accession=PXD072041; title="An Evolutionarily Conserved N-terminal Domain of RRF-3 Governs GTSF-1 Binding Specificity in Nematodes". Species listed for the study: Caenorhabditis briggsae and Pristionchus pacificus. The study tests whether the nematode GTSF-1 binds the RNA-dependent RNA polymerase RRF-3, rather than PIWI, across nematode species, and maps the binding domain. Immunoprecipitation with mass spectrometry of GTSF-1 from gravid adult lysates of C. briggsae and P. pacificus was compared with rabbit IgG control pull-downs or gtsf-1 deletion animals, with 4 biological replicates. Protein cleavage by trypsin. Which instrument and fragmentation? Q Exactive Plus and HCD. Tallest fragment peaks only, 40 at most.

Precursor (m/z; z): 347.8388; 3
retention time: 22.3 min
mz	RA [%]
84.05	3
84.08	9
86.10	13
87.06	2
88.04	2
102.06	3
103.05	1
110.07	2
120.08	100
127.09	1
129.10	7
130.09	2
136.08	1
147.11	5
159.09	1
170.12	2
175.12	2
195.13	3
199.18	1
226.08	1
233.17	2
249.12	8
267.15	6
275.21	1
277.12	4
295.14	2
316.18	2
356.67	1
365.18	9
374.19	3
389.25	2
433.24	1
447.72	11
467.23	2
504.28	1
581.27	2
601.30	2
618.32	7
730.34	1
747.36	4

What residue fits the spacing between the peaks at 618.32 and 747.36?
The spacing of 129.04 matches glutamate (E), whose residue mass is 129.04.

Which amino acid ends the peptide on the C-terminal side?
K, that is, lysine.

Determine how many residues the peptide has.
Number of residues: 8.

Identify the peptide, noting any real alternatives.
FFENDNKK
Confidence in the match: very high

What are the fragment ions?
  147.11 y1
  275.21 y2
  389.25 y3
  195.13 y3(2+)
  504.28 y4
  618.32 y5
  747.36 y6
  374.19 y6(2+)
  447.72 y7(2+)
  295.14 b2
  129.10 y1-18
  130.09 y1-17
  601.30 y5-17
  730.34 y6-17
  365.18 y6-18(2+)
  267.15 a2
  249.12 int. FE-28
  277.12 int. FE
  84.05 immonium E-18
  84.08 immonium K-17
  87.06 immonium N
  88.04 immonium D
  102.06 immonium E
  120.08 immonium F